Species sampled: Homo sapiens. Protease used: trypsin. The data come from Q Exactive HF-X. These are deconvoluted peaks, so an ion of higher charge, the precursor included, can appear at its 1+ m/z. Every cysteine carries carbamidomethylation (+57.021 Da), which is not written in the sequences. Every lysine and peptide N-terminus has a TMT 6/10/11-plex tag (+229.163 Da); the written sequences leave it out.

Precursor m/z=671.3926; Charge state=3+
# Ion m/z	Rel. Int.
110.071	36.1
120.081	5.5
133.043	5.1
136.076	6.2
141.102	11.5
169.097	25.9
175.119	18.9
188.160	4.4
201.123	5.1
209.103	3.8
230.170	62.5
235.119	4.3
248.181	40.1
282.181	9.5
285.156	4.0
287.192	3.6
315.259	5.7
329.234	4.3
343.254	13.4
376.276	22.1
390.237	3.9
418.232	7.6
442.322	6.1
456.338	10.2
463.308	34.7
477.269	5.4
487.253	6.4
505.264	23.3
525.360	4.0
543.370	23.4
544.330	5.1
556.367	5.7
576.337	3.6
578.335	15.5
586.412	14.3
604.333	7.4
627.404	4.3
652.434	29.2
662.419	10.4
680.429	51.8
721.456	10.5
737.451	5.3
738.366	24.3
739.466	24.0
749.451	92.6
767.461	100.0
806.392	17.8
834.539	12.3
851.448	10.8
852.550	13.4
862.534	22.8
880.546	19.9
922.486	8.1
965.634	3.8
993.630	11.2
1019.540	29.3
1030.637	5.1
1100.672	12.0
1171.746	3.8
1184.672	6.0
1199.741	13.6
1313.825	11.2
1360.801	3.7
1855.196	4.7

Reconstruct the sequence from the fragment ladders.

The precursor is at m/z 671.3926, its charge is 3+, and its neutral mass is 2011.156 Da.

y-ion series, C-terminus onward, starting at 19.018 (water plus a proton):
y1 376.276: +357.258 = K(+229.16)
y2 463.308: +87.032 = S
y3 578.335: +115.027 = D
y4 738.366: +160.031 = C(+57.02)
y5 851.448: +113.082 = L/I
y6 922.486: +71.038 = A
y7 1019.540: +97.054 = P
What remains between the final y ion and the whole peptide (MH+)? 992.62 = residues left unassigned

The b ions, taken from the N-terminus, build up from a proton (1.007):
b1 343.254: +342.247 = L/I with the terminal +229.16
b2 456.338: +113.084 = L/I
b3 543.370: +87.032 = S
b4 680.429: +137.059 = H
b5 767.461: +87.032 = S
b6 880.546: +113.085 = L/I
b7 993.630: +113.084 = L/I

For the matched peptide, LLSHSLLPALCDSK, the calculated mass is 2011.154 Da. These steps cannot tell L from I.

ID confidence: near certain, 99%
Matched peaks:
376.28	y1 +K
463.31	y2 +S
578.34	y3 +D
738.37	y4 +C
851.45	y5 +L
922.49	y6 +A
1019.54	y7 +P
343.25	b1 +L
456.34	b2 +L
543.37	b3 +S
680.43	b4 +H
767.46	b5 +S
880.55	b6 +L
993.63	b7 +L
525.36	b3-H2O
662.42	b4-H2O
749.45	b5-H2O
862.53	b6-H2O
315.26	a1
652.43	a4
739.47	a5
852.55	a6
965.63	a7
141.10	internal PA-CO
169.10	internal PA
201.12	internal LS
282.18	internal LPA
110.07	imm(H)
133.04	imm(C(cam))
230.17	whole tag